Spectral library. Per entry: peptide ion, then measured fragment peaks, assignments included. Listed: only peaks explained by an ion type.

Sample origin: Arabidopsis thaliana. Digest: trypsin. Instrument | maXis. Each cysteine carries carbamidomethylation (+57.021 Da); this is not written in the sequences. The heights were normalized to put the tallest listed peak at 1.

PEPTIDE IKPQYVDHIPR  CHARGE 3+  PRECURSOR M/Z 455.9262
226.12 [0.36] PQ internal
255.14 [0.17] y2-NH3
261.66 [0.11] y4^2
272.17 [0.79] y2
385.26 [0.38] y3
389.18 [0.09] PQY internal
450.23 [0.15] y7^2
505.76 [0.25] y8-NH3^2
515.22 [0.17] YVDH internal
522.31 [1.00] y4
562.79 [0.18] y9^2
637.34 [0.59] y5
736.41 [0.43] y6
899.47 [0.83] y7
1010.50 [0.12] y8-NH3
1027.52 [0.23] y8
Estimated confidence: almost certain